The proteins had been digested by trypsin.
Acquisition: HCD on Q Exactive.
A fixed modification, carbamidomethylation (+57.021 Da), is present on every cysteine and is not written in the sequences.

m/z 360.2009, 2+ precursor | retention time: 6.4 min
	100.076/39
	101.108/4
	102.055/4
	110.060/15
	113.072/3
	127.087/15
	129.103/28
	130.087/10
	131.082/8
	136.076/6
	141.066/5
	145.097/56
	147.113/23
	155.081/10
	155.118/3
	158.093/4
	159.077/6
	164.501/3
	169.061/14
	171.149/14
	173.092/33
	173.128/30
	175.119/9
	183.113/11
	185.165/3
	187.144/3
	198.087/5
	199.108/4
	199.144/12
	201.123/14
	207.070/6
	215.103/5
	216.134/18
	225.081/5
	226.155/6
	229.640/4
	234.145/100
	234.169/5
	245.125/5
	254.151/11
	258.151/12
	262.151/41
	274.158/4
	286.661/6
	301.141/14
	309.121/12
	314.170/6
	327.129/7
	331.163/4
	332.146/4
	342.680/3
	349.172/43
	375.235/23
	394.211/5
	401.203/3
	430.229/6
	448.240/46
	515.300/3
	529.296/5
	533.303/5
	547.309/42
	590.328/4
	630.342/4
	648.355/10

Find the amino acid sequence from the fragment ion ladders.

The precursor has m/z 360.2009 and charge 2+, which gives a neutral mass of 718.387 Da.

Reading the y ions from the C-terminus, with water plus a proton (19.018) as the start:
y1 147.113: +128.095 = K
y2 234.145: +87.032 = S
y3 349.172: +115.027 = D
y4 448.240: +99.068 = V
y5 547.309: +99.069 = V
y6 648.355: +101.046 = T
From: last y ion; to: whole peptide (MH+); difference: 71.04 = A

Match = ATVVDSK, mass (calc.) = 718.386 Da.

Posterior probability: 0.99
Interpreted peaks: 234.15 is y2 | 145.10 is a2 | 448.24 is y4 | 349.17 is y3 | 547.31 is y5 | 173.09 is b2 | 173.13 is internal TV-CO | 129.10 is y1-H2O | 147.11 is y1 | 216.13 is y2-H2O | 201.12 is internal TV | 171.15 is internal VV-CO | 199.14 is internal VV | 254.15 is b3-H2O | 183.11 is internal TV-H2O | 155.08 is b2-H2O | 130.09 is y1-NH3 | 648.36 is y6 | 430.23 is y4-H2O | 314.17 is internal VVD | 215.10 is internal VD | 529.30 is y5-H2O | 331.16 is y3-H2O | 274.16 is y5^2+ | 101.11 is imm. K | 332.15 is y3-NH3 | 630.34 is y6-H2O | 401.20 is internal VVDS